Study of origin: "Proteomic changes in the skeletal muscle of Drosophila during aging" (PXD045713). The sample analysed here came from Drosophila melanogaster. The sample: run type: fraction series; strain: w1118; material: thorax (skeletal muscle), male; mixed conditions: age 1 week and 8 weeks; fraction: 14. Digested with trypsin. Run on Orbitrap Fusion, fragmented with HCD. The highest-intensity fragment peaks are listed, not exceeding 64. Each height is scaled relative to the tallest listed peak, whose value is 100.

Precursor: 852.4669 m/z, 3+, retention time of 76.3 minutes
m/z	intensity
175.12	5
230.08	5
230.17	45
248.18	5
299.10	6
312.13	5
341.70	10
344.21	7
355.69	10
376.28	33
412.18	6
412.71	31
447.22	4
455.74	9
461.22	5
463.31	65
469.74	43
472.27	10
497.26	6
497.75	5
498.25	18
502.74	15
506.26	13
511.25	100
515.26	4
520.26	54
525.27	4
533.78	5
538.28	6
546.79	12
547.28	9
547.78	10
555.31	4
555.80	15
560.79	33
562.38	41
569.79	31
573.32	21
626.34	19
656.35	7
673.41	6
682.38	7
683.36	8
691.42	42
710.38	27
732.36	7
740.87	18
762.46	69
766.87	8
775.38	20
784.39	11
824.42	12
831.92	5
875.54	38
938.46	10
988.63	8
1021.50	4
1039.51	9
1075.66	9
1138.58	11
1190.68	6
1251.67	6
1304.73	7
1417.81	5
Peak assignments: 376.28 = y1 +K(tmt) | 463.31 = y2 +S | 562.38 = y3 +V | 691.42 = y4 +E | 762.46 = y5 +A | 875.54 = y6 +L | 988.63 = y7 +L | 1075.66 = y8 +S | 1190.68 = y9 +D | 1304.73 = y10 +N | 1417.81 = y11 +I | 344.21 = b1 +(tmt)-N | 472.27 = b2 +Q | 573.32 = b3 +T | 710.38 = b4 +H | 355.69 = b4^2 | 824.42 = b5 +N | 412.71 = b5^2 | 938.46 = b6 +N | 469.74 = b6^2 | 1039.51 = b7 +T | 520.26 = b7^2 | 1138.58 = b8 +V | 569.79 = b8^2 | 1251.67 = b9 +I | 626.34 = b9^2 | 683.36 = b10^2 +N | 740.87 = b11^2 +D | 784.39 = b12^2 +S | 673.41 = y4-H2O | 555.31 = b3-H2O | 461.22 = b6-NH3^2 | 1021.50 = b7-H2O | 511.25 = b7-H2O^2 | 560.79 = b8-H2O^2 | 732.36 = b11-NH3^2 | 775.38 = b12-H2O^2 | 831.92 = b13-H2O^2 | 682.38 = a4 | 230.08 = ND internal | 230.17 = cleaved tag
Interpretation: (tmt)-NQTHNNTVINDSLLAEVSK(tmt)
Conf.: very high, 99%
Mods: a TMT 6/10/11-plex tag on the N-terminus and a TMT 6/10/11-plex tag on K19
Chemical formula: C103[13C]8H185N29[15N]2O37
Theoretical neutral mass: 2554.3757 Da
Precursor mass error: +1.2 ppm
Share of listed intensity explained: 83%
Bond coverage: 18 of 18
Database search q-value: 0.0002
From protein: Combover, isoform A (cmb, Q9VU76)
Protein's organism: Drosophila melanogaster
Measured neutral mass: 2554.379 Da
Residues the ladder does not order: none